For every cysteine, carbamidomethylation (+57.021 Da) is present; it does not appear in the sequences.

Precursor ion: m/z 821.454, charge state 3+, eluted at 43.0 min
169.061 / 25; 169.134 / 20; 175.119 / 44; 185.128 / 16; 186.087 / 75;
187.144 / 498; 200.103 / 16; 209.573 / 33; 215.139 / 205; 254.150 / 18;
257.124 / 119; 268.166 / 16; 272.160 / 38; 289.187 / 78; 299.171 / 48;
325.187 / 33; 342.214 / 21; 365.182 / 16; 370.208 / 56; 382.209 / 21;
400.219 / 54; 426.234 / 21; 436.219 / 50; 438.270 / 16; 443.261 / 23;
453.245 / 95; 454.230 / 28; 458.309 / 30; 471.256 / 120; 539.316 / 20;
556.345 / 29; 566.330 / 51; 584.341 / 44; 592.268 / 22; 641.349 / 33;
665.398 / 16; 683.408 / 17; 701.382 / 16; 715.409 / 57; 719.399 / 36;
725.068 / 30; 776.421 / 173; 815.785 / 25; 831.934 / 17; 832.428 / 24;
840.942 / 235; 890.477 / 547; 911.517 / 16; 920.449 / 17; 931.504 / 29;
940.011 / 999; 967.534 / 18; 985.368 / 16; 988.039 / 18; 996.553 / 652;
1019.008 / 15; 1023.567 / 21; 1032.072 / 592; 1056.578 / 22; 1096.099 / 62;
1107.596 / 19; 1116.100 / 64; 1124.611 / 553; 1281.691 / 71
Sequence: TLGQAIVVENRPGAGGNIGAELVAR
Match probability: 0.99
Next best: none
Calculated monoisotopic mass: 2461.3401 Da
Bonds covered: 14 of 24
Neutral mass: 2461.340 Da
Stretches of unproven order: T1-L2, P12-A14, G15-I18, G19-E21, L22-A24
Peak labels:
- y1, 175.12
- y4, 458.31
- y7, 715.41
- y11, 1056.58
- y14, 1281.69
- y14++, 641.35
- y15++, 719.40
- y16++, 776.42
- y17++, 840.94
- y18++, 890.48
- y19++, 940.01
- y20++, 996.55
- y21++, 1032.07
- y22++, 1096.10
- y23++, 1124.61
- b2, 215.14
- b3, 272.16
- b4, 400.22
- b5, 471.26
- b6, 584.34
- b7, 683.41
- b9, 911.52
- y17-H2O++, 831.93
- y17-NH3++, 832.43
- y19-NH3++, 931.50
- y20-NH3++, 988.04
- y21-NH3++, 1023.57
- y23-NH3++, 1116.10
- b3-H2O, 254.15
- b4-H2O, 382.21
- b5-H2O, 453.25
- b5-NH3, 454.23
- b6-H2O, 566.33
- b7-H2O, 665.40
- a2, 187.14
- a5, 443.26
- a6, 556.35
- parent-NH3+++, 815.79
- internal AI, 185.13
- internal GQ, 186.09
- internal QA, 200.10
- internal GQA, 257.12
- internal LGQ, 299.17
- internal LGQA, 370.21

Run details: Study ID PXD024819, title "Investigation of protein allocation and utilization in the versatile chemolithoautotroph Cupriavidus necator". The sample is from Cupriavidus necator H16. Conditions of this sample: strain: H16 (DSM 428); genome: GCA_000009285.2; material: whole cells; setting: chemostat steady state; medium: minimal medium, ammonium limitation (fructose carbon source); dilution rate: 0.25 per hour. Proteolytic enzyme: trypsin. Spectra were recorded on Q Exactive HF using HCD fragmentation.